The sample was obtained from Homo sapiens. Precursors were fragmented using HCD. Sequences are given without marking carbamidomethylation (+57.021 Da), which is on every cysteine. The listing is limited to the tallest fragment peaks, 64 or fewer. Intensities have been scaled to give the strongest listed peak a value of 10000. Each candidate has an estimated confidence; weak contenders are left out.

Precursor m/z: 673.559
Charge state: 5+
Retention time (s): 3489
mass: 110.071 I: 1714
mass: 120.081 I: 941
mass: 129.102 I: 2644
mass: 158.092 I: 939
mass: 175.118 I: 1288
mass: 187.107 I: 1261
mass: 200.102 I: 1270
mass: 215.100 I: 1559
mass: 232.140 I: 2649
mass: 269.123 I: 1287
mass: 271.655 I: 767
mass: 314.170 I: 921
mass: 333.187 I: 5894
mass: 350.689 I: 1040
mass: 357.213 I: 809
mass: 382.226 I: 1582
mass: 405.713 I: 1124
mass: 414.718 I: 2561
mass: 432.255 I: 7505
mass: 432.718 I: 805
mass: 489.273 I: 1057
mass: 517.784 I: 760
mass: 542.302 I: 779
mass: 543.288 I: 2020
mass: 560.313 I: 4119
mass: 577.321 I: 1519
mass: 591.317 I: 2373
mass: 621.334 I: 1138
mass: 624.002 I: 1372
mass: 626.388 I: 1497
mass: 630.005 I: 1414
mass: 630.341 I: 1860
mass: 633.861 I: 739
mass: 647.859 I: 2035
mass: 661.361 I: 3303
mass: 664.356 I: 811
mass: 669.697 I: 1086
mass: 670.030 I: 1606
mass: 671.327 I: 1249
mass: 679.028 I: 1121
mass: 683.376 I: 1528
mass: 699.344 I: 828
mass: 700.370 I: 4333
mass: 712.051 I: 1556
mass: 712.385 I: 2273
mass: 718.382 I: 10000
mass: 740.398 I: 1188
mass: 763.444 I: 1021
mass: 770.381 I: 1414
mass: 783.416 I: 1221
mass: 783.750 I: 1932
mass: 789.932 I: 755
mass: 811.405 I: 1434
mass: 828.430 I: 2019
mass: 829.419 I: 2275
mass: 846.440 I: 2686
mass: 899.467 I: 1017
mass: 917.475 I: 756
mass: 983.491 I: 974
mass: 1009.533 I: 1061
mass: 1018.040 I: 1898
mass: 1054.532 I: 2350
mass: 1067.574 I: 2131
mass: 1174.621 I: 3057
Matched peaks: 175.118 is y1; 232.140 is y2; 333.187 is y3; 432.255 is y4; 560.313 is y5; 661.361 is y6; 718.382 is y7; 846.440 is y8; 917.475 is y9; 357.213 is b3; 626.388 is b6; 763.444 is b7; 382.226 is b7++; 489.273 is b9++; 517.784 is b10++; 591.317 is b11++; 647.859 is b12++; 683.376 is b13++; 740.398 is b14++; 789.932 is b15++; 630.005 is b18+++; 1018.040 is b19++; 679.028 is b19+++; 1067.574 is b20++; 712.051 is b20+++; 1174.621 is b22++; 783.416 is b22+++; 158.092 is y1-NH3; 542.302 is y5-H2O; 543.288 is y5-NH3; 271.655 is y5-H2O++; 700.370 is y7-H2O; 350.689 is y7-H2O++; 828.430 is y8-H2O; 829.419 is y8-NH3; 414.718 is y8-H2O++; 899.467 is y9-H2O; 1009.533 is b19-NH3++; 187.107 is int. VD-CO; 200.102 is int. AQ; 215.100 is int. VD; 314.170 is int. VVD; 110.071 is immonium H; 120.081 is immonium F; 630.341 is b18+++ M+1; 712.385 is b20+++ M+1; 783.750 is b22+++ M+1
First choice: KIDLGVHVDGFIANVAHTFVVDVAQGTQVTGR, 0.99
Formula: C150H239N43O45
Theoretical neutral mass: 3362.7735 Da
Precursor neutral mass: 3362.759 Da
Order not shown by the fragments: K1-D3, L4-V6, V8-D9, A16-T18, V21-D22